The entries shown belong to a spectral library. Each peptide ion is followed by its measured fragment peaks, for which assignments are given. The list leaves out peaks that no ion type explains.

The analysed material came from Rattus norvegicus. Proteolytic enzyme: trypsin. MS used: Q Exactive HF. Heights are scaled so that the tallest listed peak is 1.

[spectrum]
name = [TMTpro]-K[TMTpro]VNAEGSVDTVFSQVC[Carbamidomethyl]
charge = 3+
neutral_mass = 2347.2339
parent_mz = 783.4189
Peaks
> 120.081   0.57 [immonium F]
> 179.049   0.35 [y1]
> 198.088   0.07 [internal SQ-H2O]
> 216.098   0.13 [internal SQ]
> 278.117   0.22 [y2]
> 305.215   0.18 [whole tag]
> 950.630   0.08 [b3]
> 1021.665   0.15 [b4]
> 1150.708   0.26 [b5]
> 1207.731   0.19 [b6]
> 1266.768   0.06 [a7]
> 1276.751   0.21 [b7-H2O]
> 1294.763   0.51 [b7]
> 1375.819   0.10 [b8-H2O]
> 1393.831   0.28 [b8]
> 1508.858   1.00 [b9]
> 1581.911   0.10 [a10]
> 1591.895   0.83 [b10-H2O]
> 1609.905   0.77 [b10]
> 1680.984   0.08 [a11]
> 1690.961   0.19 [b11-H2O]
> 1708.973   0.19 [b11]
Conf.: 0.99

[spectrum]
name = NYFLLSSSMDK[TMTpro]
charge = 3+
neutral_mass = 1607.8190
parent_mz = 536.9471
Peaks
> 120.081   0.40 [immonium F]
> 136.076   0.32 [immonium Y]
> 191.085   0.08 [internal SM-CO]
> 199.181   0.04 [internal LL-CO]
> 201.123   0.07 [internal LS]
> 219.080   0.04 [internal SM]
> 227.175   0.04 [internal LL]
> 233.165   0.12 [internal FL-CO]
> 247.075   0.04 [internal MD]
> 250.119   0.36 [a2]
> 261.160   0.12 [internal FL]
> 278.114   0.21 [b2]
> 305.215   0.15 [whole tag]
> 311.139   0.04 [internal YF]
> 407.172   0.03 [b3-H2O]
> 408.155   0.04 [b3-NH3]
> 424.223   0.03 [internal YFL]
> 425.182   0.52 [b3]
> 451.320   0.70 [y1]
> 521.240   0.03 [b4-NH3]
> 548.339   0.05 [y2-H2O]
> 566.347   1.00 [y2]
> 651.350   0.05 [b5]
> 697.388   0.19 [y3]
> 784.420   0.09 [y4]
> 871.451   0.05 [y5]
> 958.482   0.04 [y6]
Conf.: 0.99

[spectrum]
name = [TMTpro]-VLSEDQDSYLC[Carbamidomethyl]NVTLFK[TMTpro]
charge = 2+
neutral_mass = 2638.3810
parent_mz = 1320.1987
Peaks
> 136.076   0.07 [immonium Y]
> 305.215   0.27 [whole tag]
> 376.288   0.25 [a1]
> 404.283   0.65 [b1]
> 451.320   0.70 [y1]
> 517.367   0.38 [b2]
> 586.387   0.04 [b3-H2O]
> 598.389   0.70 [y2]
> 604.399   0.19 [b3]
> 705.447   0.04 [a4]
> 711.473   0.46 [y3]
> 733.442   0.22 [b4]
> 812.520   0.71 [y4]
> 848.469   0.50 [b5]
> 911.590   0.17 [y5]
> 976.527   0.16 [b6]
> 1025.632   0.21 [y6]
> 1073.544   0.04 [b7-H2O]
> 1091.556   0.51 [b7]
> 1150.587   0.04 [a8]
> 1160.574   0.16 [b8-H2O]
> 1178.587   0.34 [b8]
> 1185.664   0.32 [y7]
> 1298.751   0.21 [y8]
> 1313.654   0.14 [a9]
> 1323.639   0.26 [b9-H2O]
> 1341.651   0.40 [b9]
> 1426.736   0.04 [a10]
> 1436.716   0.04 [b10-H2O]
> 1454.735   0.36 [b10]
> 1461.812   0.09 [y9]
> 1548.844   0.18 [y10]
> 1586.764   0.05 [a11]
> 1614.766   0.11 [b11]
> 1663.859   0.05 [y11]
> 1700.813   0.03 [a12]
> 1728.806   0.20 [b12]
> 1774.901   0.03 [y12-NH3]
> 1791.932   0.09 [y12]
> 1827.875   0.22 [b13]
> 1910.908   0.05 [b14-H2O]
> 1928.919   0.07 [b14]
> 2639.385   1.00 [precursor]
Conf.: 0.99